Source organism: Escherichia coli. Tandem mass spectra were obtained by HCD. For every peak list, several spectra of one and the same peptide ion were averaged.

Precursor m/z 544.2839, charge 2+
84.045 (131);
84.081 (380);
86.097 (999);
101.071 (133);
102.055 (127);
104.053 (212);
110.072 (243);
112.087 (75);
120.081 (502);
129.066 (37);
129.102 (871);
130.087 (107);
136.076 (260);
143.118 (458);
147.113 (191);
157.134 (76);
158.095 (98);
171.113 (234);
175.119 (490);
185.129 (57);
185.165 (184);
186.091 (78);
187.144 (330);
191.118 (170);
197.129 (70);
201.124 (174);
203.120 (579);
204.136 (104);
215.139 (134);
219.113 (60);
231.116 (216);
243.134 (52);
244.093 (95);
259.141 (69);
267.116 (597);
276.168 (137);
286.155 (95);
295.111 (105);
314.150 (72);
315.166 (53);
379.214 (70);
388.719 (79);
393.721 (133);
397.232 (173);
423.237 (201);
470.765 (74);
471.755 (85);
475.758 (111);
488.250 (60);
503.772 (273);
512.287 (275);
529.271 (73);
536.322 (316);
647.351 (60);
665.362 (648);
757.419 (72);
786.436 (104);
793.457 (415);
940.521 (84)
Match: M(+15.99)FKEIFTR
Match probability: 99%
Mods: oxidation on M1
Chemical formula: C50H78N12O13S
Theoretical neutral mass: 1086.5532 Da
Source protein: Magnesium-transporting ATPase, P-type 1 (mgtA, P0ABB8)
Residues: 1-8
Species: Escherichia coli
Peak assignments:
y1	175.119
y2	276.168
y3	423.237
y4	536.322
y5	665.362
y6	793.457
y6²⁺	397.232
y7	940.521
y7²⁺	470.765
b2	295.111
y1-NH3	158.095
y2-NH3	259.141
y5-H2O	647.351
y6-NH3²⁺	388.719
b2-CH4SO	231.116
b4-CH4SO	488.250
a2	267.116
precursor-CH4SO²⁺	512.287
int EI-CO	215.139
int EI	243.134
immonium E-H2O	84.045
immonium K-NH3	84.081
immonium L/I	86.097
immonium E	102.055
immonium M	104.053
immonium R-NH3	112.087
immonium F	120.081